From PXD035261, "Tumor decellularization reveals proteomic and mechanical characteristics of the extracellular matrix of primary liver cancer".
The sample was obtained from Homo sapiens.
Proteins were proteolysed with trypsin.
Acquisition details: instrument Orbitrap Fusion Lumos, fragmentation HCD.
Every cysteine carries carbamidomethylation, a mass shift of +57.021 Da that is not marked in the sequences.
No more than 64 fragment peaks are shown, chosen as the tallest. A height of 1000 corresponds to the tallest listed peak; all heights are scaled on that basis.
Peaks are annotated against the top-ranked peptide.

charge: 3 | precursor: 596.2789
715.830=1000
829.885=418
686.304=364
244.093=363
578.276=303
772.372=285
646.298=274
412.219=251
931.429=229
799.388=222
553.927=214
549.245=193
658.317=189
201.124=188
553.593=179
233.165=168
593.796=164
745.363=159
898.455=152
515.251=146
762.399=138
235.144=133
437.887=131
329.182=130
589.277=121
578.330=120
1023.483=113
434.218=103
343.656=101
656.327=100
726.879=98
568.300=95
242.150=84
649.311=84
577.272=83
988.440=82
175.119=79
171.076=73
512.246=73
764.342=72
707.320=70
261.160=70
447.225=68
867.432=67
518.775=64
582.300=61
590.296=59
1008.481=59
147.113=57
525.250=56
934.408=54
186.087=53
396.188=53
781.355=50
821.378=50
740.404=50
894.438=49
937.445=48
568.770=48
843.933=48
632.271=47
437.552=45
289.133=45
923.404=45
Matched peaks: [(175.119, "y1 +R"), (434.218, "y3 +VC"), (549.245, "y4 +D"), (686.304, "y5 +H"), (343.656, "y5++"), (799.388, "y6 +I"), (898.455, "y7 +V"), (593.796, "y9++ +CK"), (658.317, "y10++ +E"), (715.830, "y11++ +D"), (772.372, "y12++ +I"), (515.251, "y12+++"), (829.885, "y13++ +D"), (553.593, "y13+++"), (577.272, "y14+++ +A"), (244.093, "b3 +GAD"), (988.440, "b9"), (649.311, "y10-H2O++"), (707.320, "y11-NH3++"), (821.378, "y13-NH3++"), (289.133, "int CK"), (553.927, "y13+++ 13C")]
Top candidate: GADIDECKVIHDVCR
Certainty: high
Modifications: only the fixed ones
Elemental formula: C72H119N23O26S2
Error: +0.6 ppm
Matched intensity: 52%
Backbone bonds with an ion: 12 of 14
Protein: Fibrillin-1 (FBN1, P35555)
Location: 2400-2414
Taxon: Homo sapiens
Precursor neutral mass: 1785.815 Da